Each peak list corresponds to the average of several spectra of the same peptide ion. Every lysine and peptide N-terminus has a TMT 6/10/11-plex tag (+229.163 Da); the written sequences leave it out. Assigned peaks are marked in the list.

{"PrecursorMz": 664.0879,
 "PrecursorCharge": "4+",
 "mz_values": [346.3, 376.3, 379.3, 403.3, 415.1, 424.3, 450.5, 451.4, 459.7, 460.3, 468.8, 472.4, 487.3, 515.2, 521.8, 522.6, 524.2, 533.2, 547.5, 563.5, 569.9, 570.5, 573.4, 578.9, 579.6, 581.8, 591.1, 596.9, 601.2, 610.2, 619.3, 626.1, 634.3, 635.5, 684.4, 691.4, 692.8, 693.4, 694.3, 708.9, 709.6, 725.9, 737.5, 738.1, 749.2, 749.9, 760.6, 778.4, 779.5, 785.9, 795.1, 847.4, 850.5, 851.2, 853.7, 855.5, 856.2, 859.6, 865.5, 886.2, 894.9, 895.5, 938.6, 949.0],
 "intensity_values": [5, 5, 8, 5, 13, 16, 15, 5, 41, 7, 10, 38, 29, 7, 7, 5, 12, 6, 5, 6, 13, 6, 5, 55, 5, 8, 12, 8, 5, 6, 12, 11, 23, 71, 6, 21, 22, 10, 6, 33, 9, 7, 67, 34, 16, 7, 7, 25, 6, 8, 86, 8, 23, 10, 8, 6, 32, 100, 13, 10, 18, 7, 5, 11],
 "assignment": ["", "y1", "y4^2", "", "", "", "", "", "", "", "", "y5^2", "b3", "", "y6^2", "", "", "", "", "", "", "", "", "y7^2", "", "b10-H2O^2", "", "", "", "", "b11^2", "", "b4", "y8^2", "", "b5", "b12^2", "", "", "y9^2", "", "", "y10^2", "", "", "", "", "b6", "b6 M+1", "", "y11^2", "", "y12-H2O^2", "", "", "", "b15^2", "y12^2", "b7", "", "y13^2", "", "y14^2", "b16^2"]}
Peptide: ASVFGSSAEDGFLNVWDHEK
Probability: 0.99
Modified residues: only the fixed ones | Calculated monoisotopic mass: 2652.3226 Da | Bonds covered: 15 of 19

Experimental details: Taxon: Zea mays. The technique used to fragment the peptides was CID. The fragment scans are low resolution (about ±0.5 m/z).